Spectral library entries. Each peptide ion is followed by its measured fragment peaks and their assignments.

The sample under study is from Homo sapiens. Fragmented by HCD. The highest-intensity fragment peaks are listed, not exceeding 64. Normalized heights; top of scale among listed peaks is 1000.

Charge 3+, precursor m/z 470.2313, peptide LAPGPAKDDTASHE
-----
110.073|232 [H immonium]
115.088|23
127.088|58 [internal PG-CO]
129.104|204
142.855|27
147.115|41
148.062|59 [y1]
155.083|204 [internal PG]
157.135|355 [a2]
185.131|185 [b2]
194.654|29
252.137|50 [internal PGP]
285.122|193 [y2]
289.164|39
323.175|65 [internal APGP]
344.881|41
350.508|51
350.843|53
372.155|87 [y3]
375.718|82 [b8²⁺]
402.860|67
403.187|64
408.859|883 [y12³⁺]
409.194|1000 [y12³⁺ isotope]
443.188|55 [y4]
447.736|43
450.481|41
479.985|203
480.969|90
525.258|61
527.247|48
535.747|402 [y10²⁺]
544.243|178 [y5]
555.258|84 [y11-H2O²⁺]
564.257|559 [y11²⁺]
612.785|605 [y12²⁺]
659.272|54 [y6]
681.319|57
739.379|58
774.292|144 [y7]
902.391|83 [y8]
-----
Confidence: 99%